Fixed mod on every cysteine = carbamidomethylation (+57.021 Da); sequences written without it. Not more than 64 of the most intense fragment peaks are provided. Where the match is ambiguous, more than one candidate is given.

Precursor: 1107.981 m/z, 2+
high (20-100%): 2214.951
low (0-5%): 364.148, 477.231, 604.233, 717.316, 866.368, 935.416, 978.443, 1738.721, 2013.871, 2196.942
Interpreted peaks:
mz,ion
364.148,b3
477.231,b4
604.233,y4
717.316,y5
935.416,y7
978.443,b9
1738.721,y15
2214.951,precursor
Sequence: AEYISDGELCAAAFLHCCK
Estimated confidence: 90%
Other candidates: none close
Monoisotopic mass: 2213.9544 Da | Explained intensity: 92% | Backbone bonds with an ion: 6 of 18 | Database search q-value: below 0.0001 | Source protein: Complement C3-like (LOC116064053, A0A8D0AA77) | Position in protein: 699-717 | Measured neutral mass: 2213.947 Da | Order not fixed by the main ion series: A1-Y3, S5-L9, C10-A12, A13-F14, H16-K19

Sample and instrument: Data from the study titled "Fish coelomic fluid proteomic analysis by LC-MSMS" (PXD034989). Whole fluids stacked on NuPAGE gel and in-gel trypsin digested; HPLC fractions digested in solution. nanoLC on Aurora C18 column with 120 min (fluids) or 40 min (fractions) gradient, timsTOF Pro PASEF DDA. The digest was prepared with trypsin. Spectrometer: timsTOF Pro.